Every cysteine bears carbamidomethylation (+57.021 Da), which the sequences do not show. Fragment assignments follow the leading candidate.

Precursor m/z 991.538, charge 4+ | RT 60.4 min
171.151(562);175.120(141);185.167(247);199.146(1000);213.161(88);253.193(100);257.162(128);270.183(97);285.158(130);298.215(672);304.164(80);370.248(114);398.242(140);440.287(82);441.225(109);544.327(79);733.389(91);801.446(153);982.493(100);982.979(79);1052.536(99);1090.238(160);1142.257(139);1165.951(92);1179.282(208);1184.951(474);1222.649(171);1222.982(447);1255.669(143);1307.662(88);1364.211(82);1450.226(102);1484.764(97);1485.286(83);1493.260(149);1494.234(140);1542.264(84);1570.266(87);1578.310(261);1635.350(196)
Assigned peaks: a2 171.151 | y1 175.120 | b2 199.146 | b3 298.215 | y6-H2O 733.389 | y27 3+ 1052.536 | y28 3+ 1090.238 | y30 3+ 1142.257 | y31 3+ 1165.951 | y32 3+ 1184.951 | y33 3+ 1222.649 | y33 3+ M+1 1222.982 | y34 3+ 1255.669 | y25-NH3 2+ 1484.764 | y25 2+ 1493.260 | y27 2+ 1578.310
Putative peptide: VVVIGAGVIGLSTALCIHERYHSVLQ(deam)PLDIKVYADR (confidence 80%) or VVVIGAGVIGLSTALCIHERYHSVLQPLDIKVYADR as its M+1 isotope (confidence 10%)
The extra dalton could be deamidation or an isotope peak.
Source protein: D-amino-acid oxidase (DAO, P14920)
Protein positions: 3-38
Protein's organism: Homo sapiens
Measured neutral mass: 3962.123 Da

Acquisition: The sample is from Homo sapiens. The proteins underwent trypsin digestion. Fragmentation technique: HCD.